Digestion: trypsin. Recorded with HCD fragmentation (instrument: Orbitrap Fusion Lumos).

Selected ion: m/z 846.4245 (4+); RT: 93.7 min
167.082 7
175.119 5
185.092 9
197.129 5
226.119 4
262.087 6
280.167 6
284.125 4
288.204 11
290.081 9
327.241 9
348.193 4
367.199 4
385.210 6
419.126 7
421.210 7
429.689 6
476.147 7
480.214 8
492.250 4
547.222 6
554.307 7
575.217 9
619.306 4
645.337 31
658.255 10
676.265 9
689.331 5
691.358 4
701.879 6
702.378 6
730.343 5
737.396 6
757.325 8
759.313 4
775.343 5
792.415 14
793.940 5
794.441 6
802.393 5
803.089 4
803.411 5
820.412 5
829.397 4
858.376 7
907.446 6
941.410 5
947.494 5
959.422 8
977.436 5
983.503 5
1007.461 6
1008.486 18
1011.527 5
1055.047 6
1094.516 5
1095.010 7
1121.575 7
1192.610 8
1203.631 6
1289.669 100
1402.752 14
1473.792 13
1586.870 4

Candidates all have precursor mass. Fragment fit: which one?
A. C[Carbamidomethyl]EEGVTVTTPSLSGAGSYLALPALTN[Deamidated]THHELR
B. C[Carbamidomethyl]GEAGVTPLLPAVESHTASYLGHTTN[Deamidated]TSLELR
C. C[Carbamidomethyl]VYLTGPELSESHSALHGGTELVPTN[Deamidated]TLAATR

The answer is A, C[Carbamidomethyl]EEGVTVTTPSLSGAGSYLALPALTN[Deamidated]THHELR. Per candidate, the matched b and y ions number 26 for A, 2 for B and 1 for C.

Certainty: 99%
Peak assignments: 167.082 is PS-H2O internal | 175.119 is y_1 | 185.092 is PS internal | 262.087 is a_2 | 288.204 is y_2 | 290.081 is b_2 | 348.193 is YLA internal | 385.210 is PSLS internal | 419.126 is b_3 | 421.210 is GSYL internal | 476.147 is b_4 | 547.222 is a_5 | 554.307 is y_4 | 575.217 is b_5 | 645.337 is y_11^2 | 658.255 is b_6-H2O | 676.265 is b_6 | 701.879 is y_12^2 | 702.378 is y_12^2 13C | 737.396 is y_13^2 | 757.325 is b_7-H2O | 792.415 is y_6 | 793.940 is y_14^2 | 794.441 is y_14^2 13C | 858.376 is b_8-H2O | 907.446 is y_7 | 947.494 is y_17^2 | 959.422 is b_9-H2O | 977.436 is b_9 | 1008.486 is y_8 | 1011.527 is y_19^2 | 1055.047 is y_20^2 | 1121.575 is y_9 | 1192.610 is y_10 | 1203.631 is y_23^2 | 1289.669 is y_11 | 1402.752 is y_12 | 1473.792 is y_13 | 1586.870 is y_14